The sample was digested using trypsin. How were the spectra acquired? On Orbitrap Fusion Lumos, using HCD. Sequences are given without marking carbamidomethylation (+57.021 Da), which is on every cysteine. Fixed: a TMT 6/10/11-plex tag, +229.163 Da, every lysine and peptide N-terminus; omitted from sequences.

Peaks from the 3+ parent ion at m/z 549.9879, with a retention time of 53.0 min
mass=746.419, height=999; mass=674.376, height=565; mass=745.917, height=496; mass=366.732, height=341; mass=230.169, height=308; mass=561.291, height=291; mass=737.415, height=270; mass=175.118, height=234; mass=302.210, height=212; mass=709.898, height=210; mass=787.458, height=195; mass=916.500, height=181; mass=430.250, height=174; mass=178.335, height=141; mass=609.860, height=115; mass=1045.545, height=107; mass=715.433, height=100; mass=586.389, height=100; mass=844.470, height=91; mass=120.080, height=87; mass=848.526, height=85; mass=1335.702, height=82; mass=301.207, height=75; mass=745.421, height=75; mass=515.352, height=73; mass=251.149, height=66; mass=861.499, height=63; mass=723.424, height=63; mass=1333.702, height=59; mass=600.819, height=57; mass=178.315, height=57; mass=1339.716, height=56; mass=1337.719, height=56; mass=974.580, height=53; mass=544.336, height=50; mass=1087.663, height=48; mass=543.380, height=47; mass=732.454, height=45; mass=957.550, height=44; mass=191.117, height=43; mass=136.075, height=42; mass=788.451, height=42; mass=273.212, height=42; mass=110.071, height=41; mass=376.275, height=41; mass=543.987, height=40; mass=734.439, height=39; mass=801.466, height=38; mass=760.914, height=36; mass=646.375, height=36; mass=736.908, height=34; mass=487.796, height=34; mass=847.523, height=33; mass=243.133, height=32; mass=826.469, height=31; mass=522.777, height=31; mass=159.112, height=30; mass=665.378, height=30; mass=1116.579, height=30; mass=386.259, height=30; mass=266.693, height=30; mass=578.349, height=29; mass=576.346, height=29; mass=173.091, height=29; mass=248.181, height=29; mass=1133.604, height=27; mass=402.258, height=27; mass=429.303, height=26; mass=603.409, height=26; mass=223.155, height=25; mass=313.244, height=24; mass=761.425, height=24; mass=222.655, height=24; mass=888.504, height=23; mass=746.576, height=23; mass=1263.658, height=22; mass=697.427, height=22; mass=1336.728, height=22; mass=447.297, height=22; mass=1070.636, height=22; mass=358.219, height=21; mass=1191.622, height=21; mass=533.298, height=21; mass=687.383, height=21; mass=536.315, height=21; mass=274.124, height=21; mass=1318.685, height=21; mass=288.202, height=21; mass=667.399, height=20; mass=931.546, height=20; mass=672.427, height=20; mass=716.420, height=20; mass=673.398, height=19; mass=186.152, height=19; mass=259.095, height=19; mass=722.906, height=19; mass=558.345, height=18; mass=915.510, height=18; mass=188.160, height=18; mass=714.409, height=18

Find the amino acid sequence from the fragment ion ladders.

In neutral form, the 3+ precursor at m/z 549.9879 has a mass of 1646.942 Da.

From the C-terminus, the y series, with water plus one proton (19.018) as its origin:
y1 175.118: +156.100 = R
y3 603.409: +428.291 = a gap that fits A + K(+229.16) (order open)
y4 732.454: +129.045 = E
y5 861.499: +129.045 = E
y6 974.580: +113.081 = L/I
y7 1087.663: +113.083 = L/I
Step from the last y ion to MH+: 560.29 = an unassigned stretch

The b ladder begins at 1.007 (a proton) and is read from the N-terminus:
b1 301.207: +300.200 = A with the terminal +229.16
b2 430.250: +129.043 = E
b3 561.291: +131.041 = M
b4 674.376: +113.085 = L/I
b5 787.458: +113.082 = L/I
b6 916.500: +129.042 = E
b7 1045.545: +129.045 = E
b8 1116.579: +71.034 = A
The last b ion falls 513.36 short of MH+ minus water, which corresponds to a gap that fits K(+229.16) + R (order open)

The complement of y 175.118 lies 357.26 from b 1116.579: K(+229.16)

The matched sequence, AEMLLEEAKR, has a theoretical mass of 1646.943 Da. Note that the steps do not separate L from I.

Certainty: confident
Ions assigned: 175.12 is y1; 266.69 is y2²⁺; 603.41 is y3; 302.21 is y3²⁺; 732.45 is y4; 366.73 is y4²⁺; 861.50 is y5; 974.58 is y6; 487.80 is y6²⁺; 1087.66 is y7; 544.34 is y7²⁺; 609.86 is y8²⁺; 301.21 is b1; 430.25 is b2; 561.29 is b3; 674.38 is b4; 787.46 is b5; 916.50 is b6; 1045.55 is b7; 1116.58 is b8; 737.42 is b9²⁺; 515.35 is y2-NH3; 586.39 is y3-NH3; 715.43 is y4-NH3; 358.22 is y4-NH3²⁺; 844.47 is y5-NH3; 957.55 is y6-NH3; 1070.64 is y7-NH3; 665.38 is y9-H2O²⁺; 273.21 is a1; 402.26 is a2; 533.30 is a3; 646.38 is a4; 888.50 is a6; 543.99 is prec-H2O³⁺; 243.13 is int(LE); 259.10 is int(EE); 429.30 is int(AK); 558.35 is int(EAK); 687.38 is int(EEAK); 230.17 is whole tag